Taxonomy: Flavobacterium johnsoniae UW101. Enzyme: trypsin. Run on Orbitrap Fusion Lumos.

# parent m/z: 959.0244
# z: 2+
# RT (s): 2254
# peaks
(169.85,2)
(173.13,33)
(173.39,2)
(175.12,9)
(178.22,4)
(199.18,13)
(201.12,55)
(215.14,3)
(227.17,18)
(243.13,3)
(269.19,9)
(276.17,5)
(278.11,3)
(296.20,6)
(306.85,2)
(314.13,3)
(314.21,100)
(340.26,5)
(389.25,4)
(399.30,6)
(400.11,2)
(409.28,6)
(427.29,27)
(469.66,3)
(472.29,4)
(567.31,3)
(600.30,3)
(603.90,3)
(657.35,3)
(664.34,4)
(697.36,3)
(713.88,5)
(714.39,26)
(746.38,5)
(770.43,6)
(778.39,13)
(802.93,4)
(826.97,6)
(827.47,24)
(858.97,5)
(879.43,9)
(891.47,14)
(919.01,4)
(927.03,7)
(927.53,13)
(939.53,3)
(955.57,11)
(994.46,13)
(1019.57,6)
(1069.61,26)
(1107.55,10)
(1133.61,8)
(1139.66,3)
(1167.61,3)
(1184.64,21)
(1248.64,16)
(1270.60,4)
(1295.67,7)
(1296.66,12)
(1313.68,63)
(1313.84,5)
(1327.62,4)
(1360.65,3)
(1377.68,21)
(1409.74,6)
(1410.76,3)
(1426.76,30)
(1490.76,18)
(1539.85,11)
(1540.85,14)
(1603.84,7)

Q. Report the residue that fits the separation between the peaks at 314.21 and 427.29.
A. Measured gap 113.08 versus residue mass 113.08: a match to leucine or isoleucine (L/I).

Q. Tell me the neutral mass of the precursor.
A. It is 1916.034 Da, since (m/z − 1.00728) × 2 gives that value.

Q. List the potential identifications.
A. SILLIEDNKINQM(+15.99)ITR
Confidence: confident

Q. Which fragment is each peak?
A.
175.12	y(1)+ +R
276.17	y(2)+ +T
389.25	y(3)+ +I
664.34	y(5)+ +QM(+15.99)
778.39	y(6)+ +N
891.47	y(7)+ +I
1019.57	y(8)+ +K
1133.61	y(9)+ +N
567.31	y(9)++
1248.64	y(10)+ +D
1377.68	y(11)+ +E
1490.76	y(12)+ +I
1603.84	y(13)+ +L
858.97	y(14)++ +L
201.12	b(2)+ +SI
314.21	b(3)+ +L
427.29	b(4)+ +L
1139.66	b(10)+
472.29	y(4)-CH4SO+
714.39	y(6)-CH4SO+
827.47	y(7)-CH4SO+
955.57	y(8)-CH4SO+
1069.61	y(9)-CH4SO+
1184.64	y(10)-CH4SO+
1313.68	y(11)-CH4SO+
1360.65	y(11)-NH3+
1426.76	y(12)-CH4SO+
1539.85	y(13)-CH4SO+
826.97	y(14)-CH4SO++
296.20	b(3)-H2O+
409.28	b(4)-H2O+
173.13	a(2)+
399.30	a(4)+
927.03	prec-CH4SO++
199.18	internal IL-CO
215.14	internal IT
227.17	internal IL
243.13	internal IE
340.26	internal ILL
927.53	prec-CH4SO++ M+1
1540.85	y(13)-CH4SO+ M+1

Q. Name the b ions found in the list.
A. b2, b3, b4 and b10.

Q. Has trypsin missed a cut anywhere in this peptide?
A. The chain stayed uncut after K9, which makes 1.

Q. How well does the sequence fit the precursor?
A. The theoretical m/z is 959.0273, which gives an error of -3.1 ppm.

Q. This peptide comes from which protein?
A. histidine kinase (Fjoh_0229, A5FNE5), residues 609 to 624.